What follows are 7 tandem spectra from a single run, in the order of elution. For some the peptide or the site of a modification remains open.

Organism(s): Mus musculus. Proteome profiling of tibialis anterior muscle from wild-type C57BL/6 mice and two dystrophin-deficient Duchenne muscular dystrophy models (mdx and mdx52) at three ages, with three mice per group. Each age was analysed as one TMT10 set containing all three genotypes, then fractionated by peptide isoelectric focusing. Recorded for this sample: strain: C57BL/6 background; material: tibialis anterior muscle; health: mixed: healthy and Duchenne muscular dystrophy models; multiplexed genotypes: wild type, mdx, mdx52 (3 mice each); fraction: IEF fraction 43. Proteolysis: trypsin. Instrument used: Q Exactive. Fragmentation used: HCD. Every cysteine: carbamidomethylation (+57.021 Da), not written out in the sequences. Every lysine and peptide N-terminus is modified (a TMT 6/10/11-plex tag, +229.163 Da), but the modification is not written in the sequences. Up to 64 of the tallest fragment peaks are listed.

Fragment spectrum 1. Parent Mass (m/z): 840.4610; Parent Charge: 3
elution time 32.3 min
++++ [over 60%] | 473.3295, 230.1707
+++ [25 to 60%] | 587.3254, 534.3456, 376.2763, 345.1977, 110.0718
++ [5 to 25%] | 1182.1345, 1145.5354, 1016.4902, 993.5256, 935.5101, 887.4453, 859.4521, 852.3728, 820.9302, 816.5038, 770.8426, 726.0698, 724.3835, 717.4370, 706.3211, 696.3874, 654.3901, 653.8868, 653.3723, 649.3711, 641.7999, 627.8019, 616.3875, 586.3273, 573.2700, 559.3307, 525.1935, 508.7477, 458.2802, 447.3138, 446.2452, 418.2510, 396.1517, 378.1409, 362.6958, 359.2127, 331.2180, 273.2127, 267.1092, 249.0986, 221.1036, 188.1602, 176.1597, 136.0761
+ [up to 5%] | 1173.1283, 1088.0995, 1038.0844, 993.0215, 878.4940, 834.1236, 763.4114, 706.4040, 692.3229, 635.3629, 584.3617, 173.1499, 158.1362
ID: unknown
Measured neutral mass: 2518.361 Da

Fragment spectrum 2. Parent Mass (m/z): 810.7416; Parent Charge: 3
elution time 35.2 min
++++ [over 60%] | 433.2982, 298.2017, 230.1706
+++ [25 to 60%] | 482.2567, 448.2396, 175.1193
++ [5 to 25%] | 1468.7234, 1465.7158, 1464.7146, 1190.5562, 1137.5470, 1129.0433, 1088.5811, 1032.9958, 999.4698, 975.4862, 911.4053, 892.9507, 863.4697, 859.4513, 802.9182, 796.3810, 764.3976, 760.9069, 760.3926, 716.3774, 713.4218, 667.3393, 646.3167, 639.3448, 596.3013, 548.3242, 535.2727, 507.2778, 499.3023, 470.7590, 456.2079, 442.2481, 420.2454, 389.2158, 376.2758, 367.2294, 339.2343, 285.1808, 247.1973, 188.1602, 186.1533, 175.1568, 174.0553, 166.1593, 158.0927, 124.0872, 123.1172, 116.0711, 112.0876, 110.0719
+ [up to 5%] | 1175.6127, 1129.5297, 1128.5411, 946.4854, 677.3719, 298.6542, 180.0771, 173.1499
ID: HDNAEDAW(diox)NLKQEVDR
Confidence: 85%
Competing matches: none found
Modifications: dioxidation on W8; Chemical formula: C97[13C]8H162N28[15N]2O36; Mass error: +2.2 ppm; Intensity explained: 37%; Bond coverage: 9 of 15; Measured neutral mass: 2429.203 Da
Matched peaks: H immonium at 110.0719; R-NH3 immonium at 112.0876; y1-NH3+ at 158.0927; y1+ at 175.1193; tag ion at 230.1706; b3++ at 298.6542; a1+ at 339.2343; b1+ at 367.2294; y3+ at 389.2158; b6++ at 456.2079; b2+ at 482.2567; b3+ at 596.3013; a4+ at 639.3448; y5+ at 646.3167; b4+ at 667.3393; y9-NH3++ at 716.3774; b5+ at 796.3810; b11++ at 892.9507; b6+ at 911.4053; b15++ at 1128.5411; b15++ isotope at 1129.0433

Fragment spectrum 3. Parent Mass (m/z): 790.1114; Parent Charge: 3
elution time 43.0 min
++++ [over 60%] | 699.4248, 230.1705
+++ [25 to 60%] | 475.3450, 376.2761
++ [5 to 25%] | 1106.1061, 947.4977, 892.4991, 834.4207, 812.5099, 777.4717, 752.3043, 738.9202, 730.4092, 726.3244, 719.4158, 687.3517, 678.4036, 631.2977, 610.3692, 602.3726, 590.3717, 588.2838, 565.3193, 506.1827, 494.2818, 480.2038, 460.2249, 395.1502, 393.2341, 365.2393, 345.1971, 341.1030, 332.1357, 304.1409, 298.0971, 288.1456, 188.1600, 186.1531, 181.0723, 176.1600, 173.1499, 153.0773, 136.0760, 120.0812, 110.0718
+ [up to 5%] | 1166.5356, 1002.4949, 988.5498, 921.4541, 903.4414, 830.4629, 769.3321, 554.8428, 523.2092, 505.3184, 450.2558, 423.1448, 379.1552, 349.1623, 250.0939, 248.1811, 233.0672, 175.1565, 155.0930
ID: YTALVDQEE(me)KEDVK
Confidence: 75%
Competing matches: YTALVDQE(me)EKEDVK [10%]
These differ only in where the modification sits.
Measured neutral mass: 2367.312 Da
Matched peaks under the best match: Y immonium at 136.0760; tag ion at 230.1705; a1+ at 365.2393; y1+ at 376.2761; b1+ at 393.2341; y2+ at 475.3450; b2+ at 494.2818; b3+ at 565.3193; y3+ at 590.3717; y6++ at 610.3692; b4+ at 678.4036; y4+ at 719.4158; y8-NH3++ at 730.4092; y8++ at 738.9202; b5+ at 777.4717; b6+ at 892.4991; b12++ at 947.4977; y13++ at 988.5498

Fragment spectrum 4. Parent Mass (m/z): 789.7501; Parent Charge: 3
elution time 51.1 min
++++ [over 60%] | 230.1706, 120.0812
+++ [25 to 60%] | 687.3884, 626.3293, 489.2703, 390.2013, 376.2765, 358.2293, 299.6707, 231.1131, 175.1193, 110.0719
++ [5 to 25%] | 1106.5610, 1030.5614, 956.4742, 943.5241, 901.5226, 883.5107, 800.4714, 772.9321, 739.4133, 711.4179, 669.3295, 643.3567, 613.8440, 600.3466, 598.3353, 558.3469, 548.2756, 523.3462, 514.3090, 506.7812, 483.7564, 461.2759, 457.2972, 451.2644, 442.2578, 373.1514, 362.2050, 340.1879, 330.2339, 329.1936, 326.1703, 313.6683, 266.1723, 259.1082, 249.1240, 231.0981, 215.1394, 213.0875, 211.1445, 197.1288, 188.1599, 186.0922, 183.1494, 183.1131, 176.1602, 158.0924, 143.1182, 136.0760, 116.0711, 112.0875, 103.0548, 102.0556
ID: QVTEITEIEEE(me)YEISRR
Confidence: 55%
Competing matches: QVTEITEIEE(me)EYEISRR [15%]; QVTEITEIEEEYE(me)ISRR [10%]
These differ only in where the modification sits.
Measured neutral mass: 2366.228 Da
Matched peaks under the best match: E immonium at 102.0556; R-NH3 immonium at 112.0875; Y immonium at 136.0760; y1-NH3+ at 158.0924; y1+ at 175.1193; tag ion at 230.1706; y4++ at 266.1723; a1+ at 330.2339; b1+ at 358.2293; b2+ at 457.2972; y7++ at 483.7564; y4-NH3+ at 514.3090; y8++ at 548.2756; b3+ at 558.3469; y5-NH3+ at 643.3567; b4+ at 687.3884; b5+ at 800.4714; b6-H2O+ at 883.5107; b6+ at 901.5226; b7+ at 1030.5614

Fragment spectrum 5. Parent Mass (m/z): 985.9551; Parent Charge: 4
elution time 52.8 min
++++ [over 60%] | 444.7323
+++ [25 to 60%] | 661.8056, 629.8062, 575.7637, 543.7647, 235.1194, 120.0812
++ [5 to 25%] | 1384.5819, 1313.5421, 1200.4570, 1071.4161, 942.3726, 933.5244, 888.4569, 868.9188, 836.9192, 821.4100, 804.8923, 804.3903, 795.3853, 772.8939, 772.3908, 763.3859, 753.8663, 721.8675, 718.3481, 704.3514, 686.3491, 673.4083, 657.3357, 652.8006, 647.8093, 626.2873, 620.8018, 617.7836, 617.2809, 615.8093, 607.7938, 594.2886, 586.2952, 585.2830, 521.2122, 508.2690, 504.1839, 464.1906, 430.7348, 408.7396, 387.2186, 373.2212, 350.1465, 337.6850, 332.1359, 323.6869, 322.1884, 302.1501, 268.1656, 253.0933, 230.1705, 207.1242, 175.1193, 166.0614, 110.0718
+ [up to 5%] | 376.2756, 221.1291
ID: RGCAVDM(ox)DTALATFIPHDNGPAAIEECCNWFR with an M+1 precursor
Confidence: 90%
Competing matches: RGCAVDM(ox)DTALATFIPHDN(deam)GPAAIEECCNWFR [10%]
The extra dalton could be deamidation or an isotope peak.
Modifications: oxidation on M7; Chemical formula: C165[13C]4H256N47[15N]O53S4; Intensity explained: 65%; Bond coverage: 17 of 31; Measured neutral mass: 3939.791 Da (M+1 peak)
Matched peaks under the best match: H immonium at 110.0718; F immonium at 120.0812; y1+ at 175.1193; internal PH-CO at 207.1242; tag ion at 230.1705; internal PH at 235.1194; internal HD at 253.0933; y2+ at 322.1884; b4++ at 337.6850; internal PHD at 350.1465; b5++ at 387.2186; b6++ at 444.7323; internal PHDN at 464.1906; y3+ at 508.2690; internal PHDNG at 521.2122; b8++ at 575.7637; b3-NH3+ at 586.2952; b9-H2O++ at 617.2809; b9-H2O++ isotope at 617.7836; b9++ at 626.2873; b10-H2O++ at 652.8006; b4-NH3+ at 657.3357; b10++ at 661.8056; b11++ at 718.3481; b12++ at 753.8663; b13-H2O++ at 795.3853; b13++ at 804.3903; b13++ isotope at 804.8923; b14-H2O++ at 868.9188; b6+ at 888.4569; y6+ at 942.3726; y7+ at 1071.4161; y8+ at 1200.4570; y9+ at 1313.5421; y10+ at 1384.5819

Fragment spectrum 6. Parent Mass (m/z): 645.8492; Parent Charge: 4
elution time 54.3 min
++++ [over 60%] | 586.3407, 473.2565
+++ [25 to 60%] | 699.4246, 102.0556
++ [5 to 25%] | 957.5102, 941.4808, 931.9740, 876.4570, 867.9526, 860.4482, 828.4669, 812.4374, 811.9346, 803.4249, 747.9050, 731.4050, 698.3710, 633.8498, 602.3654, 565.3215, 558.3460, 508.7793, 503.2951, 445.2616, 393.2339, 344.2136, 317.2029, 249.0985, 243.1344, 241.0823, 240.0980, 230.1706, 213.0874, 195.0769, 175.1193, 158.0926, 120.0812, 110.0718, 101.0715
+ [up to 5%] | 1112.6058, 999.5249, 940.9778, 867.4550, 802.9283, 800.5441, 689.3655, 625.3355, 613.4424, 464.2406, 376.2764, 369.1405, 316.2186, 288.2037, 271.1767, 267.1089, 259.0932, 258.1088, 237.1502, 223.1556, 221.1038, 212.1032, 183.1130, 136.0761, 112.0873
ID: NELLEEQVEHIREEVSQLR with an M+1 precursor
Confidence: 99%
Competing matches: none found
Modifications: only the fixed ones; Chemical formula: C107[13C]4H184N31[15N]O38; Intensity explained: 89%; Bond coverage: 17 of 18; Measured neutral mass: 2579.368 Da (M+1 peak)
Matched peaks: Q immonium at 101.0715; E immonium at 102.0556; H immonium at 110.0718; R-NH3 immonium at 112.0873; y1-NH3+ at 158.0926; y1+ at 175.1193; tag ion at 230.1706; internal EQ-H2O at 240.0980; internal EE-H2O at 241.0823; internal EL at 243.1344; internal EH-H2O at 249.0985; internal EQ at 258.1088; internal EE at 259.0932; internal EH at 267.1089; y2-NH3+ at 271.1767; y2+ at 288.2037; a1+ at 316.2186; b1+ at 344.2136; a2+ at 445.2616; b2+ at 473.2565; y4+ at 503.2951; y8++ at 508.7793; a3+ at 558.3460; y9++ at 565.3215; b3+ at 586.3407; y5+ at 602.3654; y10-NH3++ at 625.3355; y10++ at 633.8498; y11-H2O++ at 689.3655; y11++ at 698.3710; b4+ at 699.4246; y6+ at 731.4050; y12++ at 747.9050; y13-H2O++ at 802.9283; y13-NH3++ at 803.4249; y13++ at 811.9346; y13++ isotope at 812.4374; b5+ at 828.4669; y7+ at 860.4482; y14-H2O++ at 867.4550; y14-H2O++ isotope at 867.9526; y14++ at 876.4570; y15-H2O++ at 931.9740; y15++ at 940.9778; y15++ isotope at 941.4808; b6+ at 957.5102; y8-NH3+ at 999.5249; y9-NH3+ at 1112.6058

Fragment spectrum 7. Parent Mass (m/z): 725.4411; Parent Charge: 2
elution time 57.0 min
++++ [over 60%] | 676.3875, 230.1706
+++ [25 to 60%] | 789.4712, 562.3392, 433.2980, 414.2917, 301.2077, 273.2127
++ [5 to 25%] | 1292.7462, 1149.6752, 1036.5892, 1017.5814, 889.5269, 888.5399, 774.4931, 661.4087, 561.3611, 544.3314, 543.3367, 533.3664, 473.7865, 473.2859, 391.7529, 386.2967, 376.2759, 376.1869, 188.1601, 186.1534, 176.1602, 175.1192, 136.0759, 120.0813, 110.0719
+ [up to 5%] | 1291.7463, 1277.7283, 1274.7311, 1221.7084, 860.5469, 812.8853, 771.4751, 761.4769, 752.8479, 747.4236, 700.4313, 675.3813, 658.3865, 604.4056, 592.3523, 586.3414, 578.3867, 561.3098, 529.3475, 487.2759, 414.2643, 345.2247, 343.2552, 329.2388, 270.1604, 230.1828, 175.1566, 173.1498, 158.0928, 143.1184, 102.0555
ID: ALFDLVEGK
Confidence: 99%
Competing matches: none found
Modifications: only the fixed ones; Chemical formula: C62[13C]8H114N12[15N]2O18; Mass error: +2.2 ppm; Intensity explained: 78%; Bond coverage: 8 of 8; Measured neutral mass: 1448.868 Da; Peptide ends: one end was not made by the enzyme
Matched peaks: E immonium at 102.0555; F immonium at 120.0813; tag ion at 230.1706; a1+ at 273.2127; b1+ at 301.2077; internal LFD at 376.1869; y1+ at 376.2759; a2+ at 386.2967; b2+ at 414.2917; y2+ at 433.2980; a3+ at 533.3664; y3-H2O+ at 544.3314; b3+ at 561.3611; y3+ at 562.3392; y4+ at 661.4087; b4+ at 676.3875; a5+ at 761.4769; y5+ at 774.4931; b5+ at 789.4712; a6+ at 860.5469; b6+ at 888.5399; y6+ at 889.5269; b7+ at 1017.5814; y7+ at 1036.5892; y8+ at 1149.6752